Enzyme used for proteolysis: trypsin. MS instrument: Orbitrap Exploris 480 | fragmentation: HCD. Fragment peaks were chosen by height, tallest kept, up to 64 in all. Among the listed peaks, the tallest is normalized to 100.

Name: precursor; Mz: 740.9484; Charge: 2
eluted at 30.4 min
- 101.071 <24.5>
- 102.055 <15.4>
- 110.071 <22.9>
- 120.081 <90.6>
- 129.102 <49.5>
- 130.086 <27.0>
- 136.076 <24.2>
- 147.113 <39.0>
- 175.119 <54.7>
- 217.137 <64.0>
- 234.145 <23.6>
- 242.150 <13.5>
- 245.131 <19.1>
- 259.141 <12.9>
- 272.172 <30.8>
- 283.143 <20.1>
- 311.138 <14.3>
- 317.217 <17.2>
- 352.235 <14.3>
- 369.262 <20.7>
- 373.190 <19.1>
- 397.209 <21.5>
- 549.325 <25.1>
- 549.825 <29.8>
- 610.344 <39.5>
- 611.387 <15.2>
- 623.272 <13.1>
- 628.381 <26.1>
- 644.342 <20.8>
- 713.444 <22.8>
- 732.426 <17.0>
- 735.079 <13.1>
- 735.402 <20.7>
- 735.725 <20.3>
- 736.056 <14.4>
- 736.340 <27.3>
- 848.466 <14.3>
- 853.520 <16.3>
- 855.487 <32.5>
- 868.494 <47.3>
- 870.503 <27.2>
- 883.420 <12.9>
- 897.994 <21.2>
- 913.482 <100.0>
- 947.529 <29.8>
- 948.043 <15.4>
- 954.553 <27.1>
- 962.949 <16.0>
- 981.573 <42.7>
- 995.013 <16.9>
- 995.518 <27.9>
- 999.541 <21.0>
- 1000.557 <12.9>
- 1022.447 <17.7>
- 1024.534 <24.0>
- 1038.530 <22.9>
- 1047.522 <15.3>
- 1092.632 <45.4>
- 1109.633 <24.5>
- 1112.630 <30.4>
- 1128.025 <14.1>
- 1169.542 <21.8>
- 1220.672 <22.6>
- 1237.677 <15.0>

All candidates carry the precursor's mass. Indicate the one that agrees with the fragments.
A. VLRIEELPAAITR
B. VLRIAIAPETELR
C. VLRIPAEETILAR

Answer: A, VLRIEELPAAITR. Matched b and y ions stand at 9 for A, 4 for B and 4 for C.

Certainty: confident
Interpreted peaks:
mz,ion
175.119,y1
628.381,y6
870.503,y8
999.541,y9
1112.630,y10
369.262,b3
611.387,b5
853.520,b7
1092.632,b10
259.141,y2-NH3
352.235,b3-NH3
732.426,precursor-NH3²⁺
102.055,immonium E
Likely interfering peptide: RAPIFVGGGVVFGPRPCDYSK, charge 3, m/z 741.39; its peaks: y1 147.113, y2 234.145, y3 397.209, b9 855.487, b10 954.553, y10 1169.542